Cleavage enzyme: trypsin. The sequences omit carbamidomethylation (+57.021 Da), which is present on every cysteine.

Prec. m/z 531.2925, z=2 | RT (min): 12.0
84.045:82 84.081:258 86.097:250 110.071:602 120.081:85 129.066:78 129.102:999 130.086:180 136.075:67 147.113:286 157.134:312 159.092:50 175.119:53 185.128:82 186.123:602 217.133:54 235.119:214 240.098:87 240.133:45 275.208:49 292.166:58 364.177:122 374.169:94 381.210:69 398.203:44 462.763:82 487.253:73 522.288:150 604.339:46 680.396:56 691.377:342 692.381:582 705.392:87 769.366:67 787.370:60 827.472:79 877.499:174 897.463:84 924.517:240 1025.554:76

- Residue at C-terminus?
  Residue: lysine (K).

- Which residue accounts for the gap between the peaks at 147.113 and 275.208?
  The gap amounts to 128.095; the matching residue is lysine (K) at residue mass 128.095.

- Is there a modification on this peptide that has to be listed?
  No modifications to list.

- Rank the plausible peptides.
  {"HPFELYKK": "99%"}

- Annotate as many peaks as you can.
  84.045 is immonium E-H2O | 84.081 is immonium K-NH3 | 86.097 is immonium L/I | 110.071 is immonium H | 120.081 is immonium F | 129.102 is y1-H2O | 130.086 is y1-NH3 | 136.075 is immonium Y | 147.113 is y1 | 235.119 is b2 | 275.208 is y2 | 364.177 is b3-H2O | 374.169 is internal-PFE | 462.763 is y7²⁺ | 487.253 is internal-PFEL | 522.288 is prec-H2O²⁺ | 680.396 is y5 | 769.366 is b6-H2O | 787.370 is b6 | 827.472 is y6 | 897.463 is b7-H2O | 924.517 is y7

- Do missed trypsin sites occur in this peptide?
  Count: 1. Location: after K7.